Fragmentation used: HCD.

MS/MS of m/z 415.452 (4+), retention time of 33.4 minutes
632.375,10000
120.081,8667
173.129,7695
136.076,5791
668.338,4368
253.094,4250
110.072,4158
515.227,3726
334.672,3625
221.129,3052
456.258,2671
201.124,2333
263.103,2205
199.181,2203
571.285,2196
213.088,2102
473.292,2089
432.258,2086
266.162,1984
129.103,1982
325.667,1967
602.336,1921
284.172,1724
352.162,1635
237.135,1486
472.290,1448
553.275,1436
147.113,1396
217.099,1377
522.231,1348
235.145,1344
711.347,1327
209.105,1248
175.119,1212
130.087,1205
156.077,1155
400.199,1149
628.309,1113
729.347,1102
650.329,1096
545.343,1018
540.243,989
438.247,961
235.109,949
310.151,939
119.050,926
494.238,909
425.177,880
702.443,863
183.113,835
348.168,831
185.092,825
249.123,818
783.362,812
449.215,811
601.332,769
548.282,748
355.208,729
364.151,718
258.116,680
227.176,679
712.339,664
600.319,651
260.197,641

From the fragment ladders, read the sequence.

Taking the precursor at m/z 415.452 with its charge of 4+, we get a neutral mass of 1657.779 Da.

Beginning at water plus a proton (19.018), read the y ions from the C-terminus:
y1 147.113: +128.095 = K
y2 284.172: +137.059 = H
y3 355.208: +71.036 = A
y4 456.258: +101.050 = T
y5 571.285: +115.027 = D
y6 668.338: +97.053 = P
y7 783.362: +115.024 = D
Intact peptide (MH+) less the final y ion: 875.42 = an unresolved gap

Stepping through the b ions from the N-terminus, beginning from a proton (1.007):
b? 400.199: +399.192 = an unresolved gap
b? 515.227: +115.028 = D
b? 628.309: +113.082 = L/I

Joining the ladders at b 628.309 and y 783.362: 248.12 = a gap that may be F + T (this step gives no order)

Together the steps give <gap 399.192>DL<gap 248.12>DPDTAHK, with each open stretch written as its mass. L stands for leucine or isoleucine, which have the same mass.

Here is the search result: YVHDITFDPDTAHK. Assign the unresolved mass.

YVH weighs 399.191, for the gap of 399.192.
TF weighs 248.116, for the gap of 248.12.
Its calculated mass is 1657.774 Da, and the precursor gives 1657.779.

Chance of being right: 99%
Labelled peaks:
m/z 110.07: immonium H
m/z 120.08: immonium F
m/z 129.10: y1-H2O
m/z 130.09: y1-NH3
m/z 136.08: immonium Y
m/z 147.11: y1
m/z 185.09: internal DP-CO
m/z 209.11: internal AH
m/z 213.09: internal DP
m/z 221.13: internal TF-CO
m/z 235.11: internal FD-CO
m/z 235.15: a2
m/z 237.14: internal VH
m/z 249.12: internal TF
m/z 253.09: internal HD
m/z 258.12: b4^2
m/z 263.10: internal FD
m/z 266.16: y2-H2O
m/z 284.17: y2
m/z 310.15: internal TAH
m/z 325.67: y6-H2O^2
m/z 334.67: y6^2
m/z 352.16: internal VHD
m/z 355.21: y3
m/z 364.15: internal TFD
m/z 400.20: b3
m/z 425.18: internal DTAH
m/z 438.25: y4-H2O
m/z 456.26: y4
m/z 515.23: b4
m/z 522.23: internal PDTAH
m/z 553.28: y5-H2O
m/z 571.29: y5
m/z 600.32: a5
m/z 628.31: b5
m/z 650.33: y6-H2O
m/z 668.34: y6
m/z 711.35: b6-H2O
m/z 783.36: y7